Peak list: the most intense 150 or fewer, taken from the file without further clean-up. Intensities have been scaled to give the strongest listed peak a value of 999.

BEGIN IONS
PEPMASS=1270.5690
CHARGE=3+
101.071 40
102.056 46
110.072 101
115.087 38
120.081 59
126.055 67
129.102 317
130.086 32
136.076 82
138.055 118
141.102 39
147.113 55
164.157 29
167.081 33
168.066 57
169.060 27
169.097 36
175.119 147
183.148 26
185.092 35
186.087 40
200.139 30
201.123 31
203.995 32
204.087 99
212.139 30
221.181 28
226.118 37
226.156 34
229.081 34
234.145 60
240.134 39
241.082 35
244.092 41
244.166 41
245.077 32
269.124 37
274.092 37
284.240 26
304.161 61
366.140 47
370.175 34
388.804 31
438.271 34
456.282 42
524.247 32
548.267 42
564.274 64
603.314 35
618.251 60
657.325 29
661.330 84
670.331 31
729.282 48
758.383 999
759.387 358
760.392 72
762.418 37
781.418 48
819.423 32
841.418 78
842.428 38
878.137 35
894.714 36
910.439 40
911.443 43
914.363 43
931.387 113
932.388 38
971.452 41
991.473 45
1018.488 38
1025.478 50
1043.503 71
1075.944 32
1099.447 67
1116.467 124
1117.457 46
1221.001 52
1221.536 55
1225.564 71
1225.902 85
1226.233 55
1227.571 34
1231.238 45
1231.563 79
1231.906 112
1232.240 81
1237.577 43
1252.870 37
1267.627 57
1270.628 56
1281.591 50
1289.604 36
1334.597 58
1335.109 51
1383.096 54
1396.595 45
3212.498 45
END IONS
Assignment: unassigned
Observed mass: 3808.685 Da

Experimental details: This sample is of Homo sapiens origin. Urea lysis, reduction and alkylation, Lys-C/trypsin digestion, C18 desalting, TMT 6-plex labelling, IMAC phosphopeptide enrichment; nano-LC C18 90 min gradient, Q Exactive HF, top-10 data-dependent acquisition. For these measurements the instrument was Q Exactive HF.